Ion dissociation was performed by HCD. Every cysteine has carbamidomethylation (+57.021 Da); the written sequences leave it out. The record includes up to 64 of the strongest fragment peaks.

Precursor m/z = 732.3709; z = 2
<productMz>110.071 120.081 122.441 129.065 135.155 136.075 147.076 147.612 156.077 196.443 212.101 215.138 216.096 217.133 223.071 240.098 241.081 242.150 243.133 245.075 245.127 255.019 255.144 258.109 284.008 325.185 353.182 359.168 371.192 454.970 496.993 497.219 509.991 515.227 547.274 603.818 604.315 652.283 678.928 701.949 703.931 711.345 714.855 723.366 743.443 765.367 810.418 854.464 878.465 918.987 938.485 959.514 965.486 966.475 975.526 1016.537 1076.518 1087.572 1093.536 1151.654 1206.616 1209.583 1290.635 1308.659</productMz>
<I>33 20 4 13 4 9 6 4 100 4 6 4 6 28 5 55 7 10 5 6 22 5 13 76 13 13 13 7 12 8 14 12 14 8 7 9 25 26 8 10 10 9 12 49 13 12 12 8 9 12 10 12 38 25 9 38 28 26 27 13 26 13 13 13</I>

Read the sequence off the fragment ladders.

Precursor at m/z 732.3709 and 2+, hence neutral mass 1462.727 Da.

Start at 19.018 (water plus a proton) and follow the y series from the C-terminus:
y1 156.077: +137.059 = H
y2 255.144: +99.067 = V
y4 515.227: +260.083 = maybe E + M; order not shown
y5 652.283: +137.056 = H
y6 765.367: +113.084 = L/I
y7 878.465: +113.098 = L/I
y8 965.486: +87.021 = S
y9 1093.536: +128.050 = Q
y10 1206.616: +113.080 = L/I
From the last y ion up to MH+: 257.12 = maybe A + W, or E + K, or E + Q; order not shown

b ions: N-terminus first, starting mass one proton (1.007):
b2 258.109: +257.102 = maybe A + W, or C(+57.02) + P, or E + Q; order not shown
b3 371.192: +113.083 = L/I
b? 1209.583: +838.391 = residues left unassigned
b? 1308.659: +99.076 = V
From: last b ion; to: whole peptide (MH+ - H2O); difference: 137.06 = H

Combined: [257.102]LQSLLH[260.083]VH. These steps give only the mass of each gap. Mass does not tell L from I, so L stands for either.

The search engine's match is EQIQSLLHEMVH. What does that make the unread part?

Gap 257.102 -> EQ (257.101)
Gap 260.083 -> EM (260.083)
Its calculated mass is 1462.724 Da, and the precursor gives 1462.727.

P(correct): 99%
Peak assignments:
- 110.071: Imm-H
- 156.077: y(1)
- 216.096: int QS
- 240.098: b(2)-H2O
- 241.081: b(2)-NH3
- 242.150: int QI
- 255.144: y(2)
- 258.109: b(2)
- 353.182: b(3)-H2O
- 371.192: b(3)
- 497.219: y(4)-H2O
- 515.227: y(4)
- 547.274: y(9) 2+
- 603.818: y(10) 2+
- 652.283: y(5)
- 723.366: p-H2O 2+
- 765.367: y(6)
- 878.465: y(7)
- 965.486: y(8)
- 1076.518: y(9)-NH3
- 1093.536: y(9)
- 1206.616: y(10)
- 1209.583: b(10)
- 1290.635: b(11)-H2O
- 1308.659: b(11)